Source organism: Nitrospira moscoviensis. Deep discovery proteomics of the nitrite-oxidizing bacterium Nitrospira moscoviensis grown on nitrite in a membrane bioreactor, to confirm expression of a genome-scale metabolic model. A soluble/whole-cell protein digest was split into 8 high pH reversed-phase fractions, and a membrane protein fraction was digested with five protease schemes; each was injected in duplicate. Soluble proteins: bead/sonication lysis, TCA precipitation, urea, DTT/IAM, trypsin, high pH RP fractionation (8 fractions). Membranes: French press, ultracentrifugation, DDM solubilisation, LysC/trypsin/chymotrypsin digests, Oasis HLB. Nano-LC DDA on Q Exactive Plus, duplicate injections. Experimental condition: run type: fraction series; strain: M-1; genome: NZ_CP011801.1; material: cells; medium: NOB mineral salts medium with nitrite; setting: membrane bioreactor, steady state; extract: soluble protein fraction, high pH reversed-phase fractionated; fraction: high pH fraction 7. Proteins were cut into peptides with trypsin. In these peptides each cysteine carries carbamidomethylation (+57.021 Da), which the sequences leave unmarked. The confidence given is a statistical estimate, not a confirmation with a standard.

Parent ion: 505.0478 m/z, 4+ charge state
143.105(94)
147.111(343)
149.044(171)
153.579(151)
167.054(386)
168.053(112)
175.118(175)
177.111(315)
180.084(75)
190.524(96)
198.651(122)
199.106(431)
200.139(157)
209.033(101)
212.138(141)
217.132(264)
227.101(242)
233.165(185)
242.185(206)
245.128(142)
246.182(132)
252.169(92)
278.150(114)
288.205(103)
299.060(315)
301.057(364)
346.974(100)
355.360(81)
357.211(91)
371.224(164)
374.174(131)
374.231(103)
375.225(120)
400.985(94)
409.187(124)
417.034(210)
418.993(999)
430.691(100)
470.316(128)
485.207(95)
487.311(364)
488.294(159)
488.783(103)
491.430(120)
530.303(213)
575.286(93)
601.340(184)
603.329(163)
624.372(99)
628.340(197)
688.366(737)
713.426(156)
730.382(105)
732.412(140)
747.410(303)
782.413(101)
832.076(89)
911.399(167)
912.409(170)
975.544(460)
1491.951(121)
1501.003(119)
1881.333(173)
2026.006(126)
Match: M(+15.99)KLVEAIIKPFKLDEVK - 90%
Mods: oxidation on M1
Mass error: -3.6 ppm
Bond coverage: 7 of 16
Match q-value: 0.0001
Source protein: Nitrogen regulatory protein PII (glnB, A0A0K2G9Q0)
Position in protein: 1-17
Organism: Nitrospira moscoviensis
Stretches of unproven order: M1-V4, E5-A6, I7-K9, P10-K12, L13-D14
Peak labels: y1 147.111, b2-CH4SO 212.138, y2 246.182, y3-H2O 357.211, y3 375.225, b4 488.294, y5 603.329, b16+++ 624.372, b6 688.366, y6-H2O 713.426, y8 975.544